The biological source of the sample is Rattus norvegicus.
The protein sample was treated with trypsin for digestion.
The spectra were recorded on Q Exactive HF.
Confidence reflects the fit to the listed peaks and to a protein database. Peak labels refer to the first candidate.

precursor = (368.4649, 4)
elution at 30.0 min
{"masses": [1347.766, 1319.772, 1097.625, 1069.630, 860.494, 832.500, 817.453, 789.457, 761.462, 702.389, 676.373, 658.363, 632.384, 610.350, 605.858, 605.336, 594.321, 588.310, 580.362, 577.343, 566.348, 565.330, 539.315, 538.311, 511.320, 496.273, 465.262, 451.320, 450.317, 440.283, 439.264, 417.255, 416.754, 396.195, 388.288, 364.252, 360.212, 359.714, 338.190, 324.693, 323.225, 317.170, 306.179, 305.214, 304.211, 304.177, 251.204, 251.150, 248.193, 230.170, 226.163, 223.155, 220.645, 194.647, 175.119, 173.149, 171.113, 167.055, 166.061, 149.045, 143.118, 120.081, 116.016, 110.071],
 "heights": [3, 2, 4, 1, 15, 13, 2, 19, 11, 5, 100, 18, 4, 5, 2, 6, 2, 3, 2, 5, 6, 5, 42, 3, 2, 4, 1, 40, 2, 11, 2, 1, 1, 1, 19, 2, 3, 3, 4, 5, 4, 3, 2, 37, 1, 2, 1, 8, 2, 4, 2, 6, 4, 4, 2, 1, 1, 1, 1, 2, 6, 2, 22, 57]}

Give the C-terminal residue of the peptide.
K (lysine).

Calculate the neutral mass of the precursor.
Evaluating 4 × (m/z − 1.00728) gives 1469.830 Da.

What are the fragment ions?
451.320 y1 +K[TMTpro]
226.163 y1++
306.179 y2++ +C[Carbamidomethyl]
539.315 b2 +[TMTpro]-AY
676.373 b3 +H
789.457 b4 +L
860.494 b5 +A
594.321 y2-NH3
658.363 b3-H2O
511.320 a2
761.462 a4
832.500 a5
223.155 internal-HL-CO
251.150 internal-HL
110.071 Imm-H
305.214 intact tag

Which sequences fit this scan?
{"[TMTpro]-AYHLAC[Carbamidomethyl]K[TMTpro]": "99%"}

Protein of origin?
Protein kinase C and casein kinase substrate in neurons protein 1 (Pacsin1, Q9Z0W5), residues 156 to 162.

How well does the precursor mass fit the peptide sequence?
Error in ppm: -0.3 (calculated m/z 368.4650).

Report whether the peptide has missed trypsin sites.
None.

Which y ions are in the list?
y1 and y2.